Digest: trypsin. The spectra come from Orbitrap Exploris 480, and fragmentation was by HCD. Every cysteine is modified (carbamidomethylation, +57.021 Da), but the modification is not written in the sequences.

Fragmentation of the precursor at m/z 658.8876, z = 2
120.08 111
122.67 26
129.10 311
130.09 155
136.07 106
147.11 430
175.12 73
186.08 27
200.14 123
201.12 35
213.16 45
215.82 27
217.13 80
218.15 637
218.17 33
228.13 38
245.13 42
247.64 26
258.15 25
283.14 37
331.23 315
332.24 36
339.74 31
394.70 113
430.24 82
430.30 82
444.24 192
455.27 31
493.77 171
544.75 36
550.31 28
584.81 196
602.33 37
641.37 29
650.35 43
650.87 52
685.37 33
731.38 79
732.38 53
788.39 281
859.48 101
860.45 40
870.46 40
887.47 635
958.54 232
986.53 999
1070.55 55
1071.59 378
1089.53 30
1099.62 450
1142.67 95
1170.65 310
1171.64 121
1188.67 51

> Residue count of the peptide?
Residue count: 12.

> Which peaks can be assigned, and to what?
147.11  y1
218.15  y2
331.23  y3
430.30  y4
455.27  b4
602.33  b5
731.38  b6
788.39  b7
394.70  b7++
887.47  b8
444.24  b8++
986.53  b9
493.77  b9++
1099.62  b10
550.31  b10++
1170.65  b11
129.10  y1-H2O
130.09  y1-NH3
200.14  y2-H2O
201.12  y2-NH3
1142.67  y11-H2O
958.54  a9
213.16  internal VI
228.13  internal VQ
120.08  F immonium

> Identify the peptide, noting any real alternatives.
RVQAFEGVVIAK
Conf.: 0.99

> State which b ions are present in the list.
b4, b5, b6, b7, b8, b9, b10 and b11.